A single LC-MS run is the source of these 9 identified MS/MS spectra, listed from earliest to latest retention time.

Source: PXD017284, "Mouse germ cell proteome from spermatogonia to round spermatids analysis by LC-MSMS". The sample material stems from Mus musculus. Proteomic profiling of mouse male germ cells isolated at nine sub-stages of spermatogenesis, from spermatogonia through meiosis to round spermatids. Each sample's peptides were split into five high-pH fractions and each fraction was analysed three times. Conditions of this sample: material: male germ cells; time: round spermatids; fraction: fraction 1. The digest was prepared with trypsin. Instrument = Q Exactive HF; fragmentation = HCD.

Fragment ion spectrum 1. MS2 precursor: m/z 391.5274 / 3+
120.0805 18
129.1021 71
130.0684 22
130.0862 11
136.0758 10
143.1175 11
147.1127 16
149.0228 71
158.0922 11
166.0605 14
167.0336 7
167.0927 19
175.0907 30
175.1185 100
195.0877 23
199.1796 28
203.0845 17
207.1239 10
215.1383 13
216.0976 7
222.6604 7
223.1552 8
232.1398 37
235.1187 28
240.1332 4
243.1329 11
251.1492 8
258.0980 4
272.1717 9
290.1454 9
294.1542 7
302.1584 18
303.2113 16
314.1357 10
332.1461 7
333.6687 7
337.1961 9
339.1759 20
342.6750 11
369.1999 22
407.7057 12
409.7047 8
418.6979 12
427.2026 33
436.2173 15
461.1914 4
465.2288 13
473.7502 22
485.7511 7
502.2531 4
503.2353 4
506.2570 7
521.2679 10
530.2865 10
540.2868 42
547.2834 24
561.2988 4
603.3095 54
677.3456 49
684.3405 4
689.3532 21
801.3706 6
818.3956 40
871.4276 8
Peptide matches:
- MAVGHHIHDR, high
Source protein: Myeloid leukemia factor 1 (Mlf1, Q9QWV4)
Neutral mass: 1171.560 Da
Assignments:
158.0922  y1-NH3
175.0907  a2
175.1185  y1
203.0845  b2
290.1454  y2
294.1542  int(VGH)
332.1461  int(GHH)
339.1759  y5^2
407.7057  y6^2
427.2026  y3
436.2173  y7^2
485.7511  y8^2
503.2353  int(HIHD)
521.2679  y9^2
540.2868  y4
677.3456  y5
871.4276  y7
Further peaks fit a co-eluting peptide: ILESQPHHGR [z=3] - y2 232.1398, y3 369.1999, y4 506.2570, y5 603.3095, y7 818.3956

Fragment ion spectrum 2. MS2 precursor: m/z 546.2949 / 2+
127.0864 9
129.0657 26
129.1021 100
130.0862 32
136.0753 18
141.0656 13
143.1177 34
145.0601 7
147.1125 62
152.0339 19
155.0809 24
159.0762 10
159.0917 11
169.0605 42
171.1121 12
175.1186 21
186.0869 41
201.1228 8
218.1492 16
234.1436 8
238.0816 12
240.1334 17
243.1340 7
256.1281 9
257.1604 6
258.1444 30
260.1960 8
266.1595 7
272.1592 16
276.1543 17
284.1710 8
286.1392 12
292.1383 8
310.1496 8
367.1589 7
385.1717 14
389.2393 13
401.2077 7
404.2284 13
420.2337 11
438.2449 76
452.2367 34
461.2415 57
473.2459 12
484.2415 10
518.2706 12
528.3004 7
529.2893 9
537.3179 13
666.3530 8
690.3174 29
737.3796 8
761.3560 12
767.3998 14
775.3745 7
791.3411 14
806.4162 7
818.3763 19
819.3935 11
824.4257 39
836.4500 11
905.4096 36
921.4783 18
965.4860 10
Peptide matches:
- AVPGTEVPGHK, high
Source protein: Nucleolar protein 8 (Nol8, Q3UHX0)
Neutral mass: 1090.575 Da
Assignments:
129.1021  y1-H2O
130.0862  y1-NH3
143.1177  a2
147.1125  y1
171.1121  b2
256.1281  int(PGT)
266.1595  y2-H2O
284.1710  y2
292.1383  int(PGH)
385.1717  int(PGTE)
420.2337  y4-H2O
438.2449  y4
452.2367  y9-H2O^2
461.2415  y9^2
473.2459  b10^2
484.2415  int(PGTEV)
537.3179  y5
666.3530  y6
767.3998  y7
806.4162  y8-H2O
824.4257  y8
921.4783  y9

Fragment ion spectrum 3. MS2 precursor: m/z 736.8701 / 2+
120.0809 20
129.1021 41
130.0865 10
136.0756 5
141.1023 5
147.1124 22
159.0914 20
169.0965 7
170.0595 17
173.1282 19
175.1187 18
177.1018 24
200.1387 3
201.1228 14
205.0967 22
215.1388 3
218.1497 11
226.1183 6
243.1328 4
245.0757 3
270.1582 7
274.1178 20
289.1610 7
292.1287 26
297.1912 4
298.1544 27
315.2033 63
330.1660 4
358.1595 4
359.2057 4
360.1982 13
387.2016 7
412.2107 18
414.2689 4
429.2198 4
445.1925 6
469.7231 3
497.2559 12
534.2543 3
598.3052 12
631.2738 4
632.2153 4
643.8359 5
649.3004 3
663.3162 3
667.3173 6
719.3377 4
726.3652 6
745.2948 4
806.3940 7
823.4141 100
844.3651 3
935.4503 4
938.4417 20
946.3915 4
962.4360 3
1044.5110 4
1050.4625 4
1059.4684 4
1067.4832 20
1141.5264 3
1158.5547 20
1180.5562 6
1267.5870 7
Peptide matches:
- WKNSDEADLVPAK, high
Source protein: Chromobox protein homolog 1 (Cbx1, P83917)
Neutral mass: 1471.726 Da
Assignments:
129.1021  y1-H2O
130.0865  y1-NH3
147.1124  y1
159.0914  imm(W)
200.1387  y2-H2O
201.1228  y2-NH3
218.1497  y2
297.1912  y3-H2O
298.1544  b2-NH3
315.2033  y3
414.2689  y4
429.2198  b3
631.2738  b5
643.8359  y12^2
946.3915  b8
1044.5110  y10
1059.4684  b9
1141.5264  b10-NH3
1158.5547  b10

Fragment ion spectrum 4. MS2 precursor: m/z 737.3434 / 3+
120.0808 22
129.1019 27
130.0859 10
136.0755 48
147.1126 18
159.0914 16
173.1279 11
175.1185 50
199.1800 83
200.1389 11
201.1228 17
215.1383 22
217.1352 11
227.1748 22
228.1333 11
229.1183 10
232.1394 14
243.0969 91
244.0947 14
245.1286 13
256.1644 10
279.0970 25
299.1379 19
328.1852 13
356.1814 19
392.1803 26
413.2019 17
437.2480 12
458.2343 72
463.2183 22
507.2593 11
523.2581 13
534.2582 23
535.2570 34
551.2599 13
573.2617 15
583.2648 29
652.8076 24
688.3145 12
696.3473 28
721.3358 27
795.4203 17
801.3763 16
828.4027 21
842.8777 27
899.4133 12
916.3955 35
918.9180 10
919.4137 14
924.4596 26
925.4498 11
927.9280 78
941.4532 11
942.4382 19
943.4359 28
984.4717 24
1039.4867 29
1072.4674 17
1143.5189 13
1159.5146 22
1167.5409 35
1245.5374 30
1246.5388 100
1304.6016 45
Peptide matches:
- [Acetyl]-AELGLNEHHQDEVINYMR, high
Source protein: Leucine zipper transcription factor-like protein 1 (Lztfl1, Q8CDG8)
Neutral mass: 2209.008 Da
Assignments:
136.0755  imm(Y)
175.1185  y1
200.1389  int(LN-CO)
201.1228  int(EV-CO)
228.1333  int(LN)
229.1183  int(EV)
243.0969  b2
244.0947  int(NE)
328.1852  a3
356.1814  b3
413.2019  b4
583.2648  y4
652.8076  y10^2
696.3473  y5
721.3358  y11^2
795.4203  y6
842.8777  y13^2
899.4133  y14^2
918.9180  y15-H2O^2
919.4137  y15-NH3^2
924.4596  y7
927.9280  y15^2
984.4717  y16^2
1039.4867  y8
1167.5409  y9
1304.6016  y10
Further peaks fit a co-eluting peptide: LAQQTVATGVVNIDEVDPEGR [z=3] - y2 232.1394, y4 458.2343, y5 573.2617, y7 801.3763, y8 916.3955, y10 1143.5189

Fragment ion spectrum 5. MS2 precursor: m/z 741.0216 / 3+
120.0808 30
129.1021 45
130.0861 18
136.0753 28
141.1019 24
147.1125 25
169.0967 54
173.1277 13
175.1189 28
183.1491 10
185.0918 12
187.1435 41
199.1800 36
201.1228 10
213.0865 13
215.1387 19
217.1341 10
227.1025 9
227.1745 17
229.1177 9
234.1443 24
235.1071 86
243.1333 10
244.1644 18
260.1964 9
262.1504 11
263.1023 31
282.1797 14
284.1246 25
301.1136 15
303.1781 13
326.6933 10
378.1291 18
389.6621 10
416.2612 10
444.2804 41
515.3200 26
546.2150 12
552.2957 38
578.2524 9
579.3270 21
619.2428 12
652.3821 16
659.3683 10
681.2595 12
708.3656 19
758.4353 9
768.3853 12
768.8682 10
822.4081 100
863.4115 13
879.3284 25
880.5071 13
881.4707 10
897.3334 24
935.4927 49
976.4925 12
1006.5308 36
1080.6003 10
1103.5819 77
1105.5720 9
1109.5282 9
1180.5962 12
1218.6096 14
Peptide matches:
- ESPAHDMEPFSIDLHAPLSK, fairly high
Source protein: Endosomal/lysosomal proton channel TMEM175 (Tmem175, Q9CXY1)
Neutral mass: 2220.043 Da
Assignments:
120.0808  imm(F)
129.1021  y1-H2O
130.0861  y1-NH3
147.1125  y1
234.1443  y2
326.6933  y6^2
444.2804  y4
515.3200  y5
619.2428  b6-H2O
652.3821  y6
879.3284  b8-H2O
897.3334  b8
1080.6003  y10
Further peaks fit a co-eluting peptide: DFDPAINEYLQR [z=2] - y1 175.1189, b2 263.1023, y2 303.1781, b3 378.1291, y3 416.2612, b5 546.2150, y4 579.3270, y5 708.3656, y6 822.4081, y7 935.4927, y8 1006.5308, y9 1103.5819, y10 1218.6096

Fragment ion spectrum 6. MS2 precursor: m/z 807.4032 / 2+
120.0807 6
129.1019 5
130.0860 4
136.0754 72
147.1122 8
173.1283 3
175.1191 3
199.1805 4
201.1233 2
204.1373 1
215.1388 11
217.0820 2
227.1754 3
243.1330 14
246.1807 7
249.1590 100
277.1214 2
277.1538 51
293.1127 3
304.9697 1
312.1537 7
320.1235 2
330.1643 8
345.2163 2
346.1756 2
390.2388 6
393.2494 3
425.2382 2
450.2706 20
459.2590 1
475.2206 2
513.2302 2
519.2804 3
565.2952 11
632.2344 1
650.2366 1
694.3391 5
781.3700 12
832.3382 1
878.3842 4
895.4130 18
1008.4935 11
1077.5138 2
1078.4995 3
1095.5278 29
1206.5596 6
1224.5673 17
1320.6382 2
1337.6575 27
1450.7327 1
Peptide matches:
- YILESLNSEDGFVK, high
Source protein: Serine/threonine-protein kinase ATR (Atr, Q9JKK8)
Neutral mass: 1612.792 Da
Assignments:
120.0807  imm(F)
129.1019  y1-H2O
130.0860  y1-NH3
136.0754  imm(Y)
147.1122  y1
173.1283  int(SL-CO)
199.1805  int(IL-CO)
201.1233  int(SL)
215.1388  int(LE-CO)
217.0820  int(ES)
227.1754  int(IL)
243.1330  int(LE)
246.1807  y2
249.1590  a2
277.1538  b2
312.1537  int(LES-H2O)
320.1235  int(DGF)
330.1643  int(LES)
390.2388  b3
393.2494  y3
450.2706  y4
519.2804  b4
565.2952  y5
694.3391  y6
781.3700  y7
878.3842  y8-NH3
895.4130  y8
1008.4935  y9
1077.5138  y10-H2O
1078.4995  y10-NH3
1095.5278  y10
1206.5596  y11-H2O
1224.5673  y11
1320.6382  y12-NH3
1337.6575  y12
1450.7327  y13

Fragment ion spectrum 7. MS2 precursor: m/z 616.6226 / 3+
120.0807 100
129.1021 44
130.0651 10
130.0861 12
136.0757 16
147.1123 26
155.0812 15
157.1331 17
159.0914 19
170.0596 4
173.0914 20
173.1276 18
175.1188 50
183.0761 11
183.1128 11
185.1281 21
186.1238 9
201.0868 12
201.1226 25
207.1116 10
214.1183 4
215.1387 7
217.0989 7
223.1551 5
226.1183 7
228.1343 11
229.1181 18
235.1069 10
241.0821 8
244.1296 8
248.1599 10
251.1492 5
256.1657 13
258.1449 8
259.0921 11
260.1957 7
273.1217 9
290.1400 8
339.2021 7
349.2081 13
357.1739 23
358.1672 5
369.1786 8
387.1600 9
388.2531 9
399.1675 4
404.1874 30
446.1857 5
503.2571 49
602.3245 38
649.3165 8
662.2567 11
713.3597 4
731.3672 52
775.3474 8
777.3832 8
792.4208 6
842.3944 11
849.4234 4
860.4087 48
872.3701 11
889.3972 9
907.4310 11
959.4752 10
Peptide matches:
- WMQSELNVEEVVNDR, high
Source protein: Protein MIX23 (Mix23, Q8R3Q6)
Neutral mass: 1846.846 Da
Assignments:
159.0914  imm(W)
175.1188  y1
273.1217  y2-NH3
357.1739  int(ELN)
387.1600  y3-NH3
404.1874  y3
446.1857  b3
503.2571  y4
602.3245  y5
649.3165  y11-H2O^2
662.2567  b5
713.3597  y6-H2O
731.3672  y6
775.3474  b6
842.3944  y7-H2O
860.4087  y7
959.4752  y8

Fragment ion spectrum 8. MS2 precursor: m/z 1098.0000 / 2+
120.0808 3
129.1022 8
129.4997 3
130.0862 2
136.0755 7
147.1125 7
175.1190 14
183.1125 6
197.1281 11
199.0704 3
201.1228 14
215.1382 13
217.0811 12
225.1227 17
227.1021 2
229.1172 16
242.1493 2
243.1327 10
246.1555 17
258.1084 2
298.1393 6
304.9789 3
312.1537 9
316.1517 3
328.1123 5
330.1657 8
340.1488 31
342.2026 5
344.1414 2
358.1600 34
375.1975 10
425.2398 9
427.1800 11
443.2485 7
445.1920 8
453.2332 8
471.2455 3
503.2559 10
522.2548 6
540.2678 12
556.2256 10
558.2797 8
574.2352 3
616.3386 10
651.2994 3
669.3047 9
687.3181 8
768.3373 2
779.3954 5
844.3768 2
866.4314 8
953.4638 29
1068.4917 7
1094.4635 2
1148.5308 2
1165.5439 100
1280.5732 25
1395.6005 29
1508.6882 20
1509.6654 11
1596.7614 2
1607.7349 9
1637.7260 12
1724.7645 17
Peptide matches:
- ELDLSELDDPDSSYLQEAR, high
Source protein: Death domain-associated protein 6 (Daxx, O35613)
Neutral mass: 2193.985 Da
Assignments:
136.0755  imm(Y)
175.1190  y1
183.1125  int(LS-H2O)
199.0704  int(SE-H2O)
201.1228  int(LS)
215.1382  a2
217.0811  int(SE)
225.1227  b2-H2O
229.1172  int(LD)
242.1493  int(LQ)
243.1327  b2
246.1555  y2
258.1084  int(QE)
298.1393  int(DLS-H2O)
316.1517  int(DLS)
328.1123  int(DDP)
330.1657  a3
340.1488  b3-H2O
342.2026  int(LDL)
344.1414  int(LDD)
358.1600  b3
375.1975  y3
443.2485  a4
445.1920  int(DLSE)
453.2332  b4-H2O
471.2455  b4
503.2559  y4
540.2678  b5-H2O
558.2797  b5
616.3386  y5
669.3047  b6-H2O
687.3181  b6
779.3954  y6
866.4314  y7
953.4638  y8
1068.4917  y9
1148.5308  y10-NH3
1165.5439  y10
1280.5732  y11
1395.6005  y12
1508.6882  y13
1637.7260  y14
1724.7645  y15

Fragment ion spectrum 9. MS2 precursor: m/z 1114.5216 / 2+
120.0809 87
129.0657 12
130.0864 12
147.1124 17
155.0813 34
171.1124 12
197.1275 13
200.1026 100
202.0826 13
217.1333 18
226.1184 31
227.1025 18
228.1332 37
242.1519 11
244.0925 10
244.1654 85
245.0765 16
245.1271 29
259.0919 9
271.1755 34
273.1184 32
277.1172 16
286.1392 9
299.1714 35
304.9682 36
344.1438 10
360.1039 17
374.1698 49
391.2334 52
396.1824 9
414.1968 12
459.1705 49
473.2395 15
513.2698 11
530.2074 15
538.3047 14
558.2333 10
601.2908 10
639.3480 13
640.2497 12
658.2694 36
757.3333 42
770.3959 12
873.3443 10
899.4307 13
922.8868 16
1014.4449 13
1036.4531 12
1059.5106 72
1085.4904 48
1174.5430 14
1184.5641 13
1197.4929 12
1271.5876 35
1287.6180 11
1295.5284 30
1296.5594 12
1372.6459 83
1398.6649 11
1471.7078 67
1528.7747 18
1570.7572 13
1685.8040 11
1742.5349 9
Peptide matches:
- GAAVDEDVVTSVADEMTFFPK, high
Source protein: Torsin-1B (Tor1b, Q9ER41)
Neutral mass: 2227.029 Da
Assignments:
120.0809  imm(F)
129.0657  b2
130.0864  y1-NH3
147.1124  y1
171.1124  int(AV)
200.1026  b3
217.1333  int(FP-CO)
244.1654  y2
245.0765  int(DE)
245.1271  int(FP)
271.1755  a4
286.1392  int(AVD)
299.1714  b4
344.1438  int(VDE)
360.1039  int(DED)
391.2334  y3
396.1824  b5-H2O
414.1968  b5
459.1705  int(VDED)
538.3047  y4
639.3480  y5
640.2497  b7-H2O
658.2694  b7
757.3333  b8
770.3959  y6
899.4307  y7
1085.4904  y9
1184.5641  y10
1271.5876  y11
1372.6459  y12
1471.7078  y13
1685.8040  y15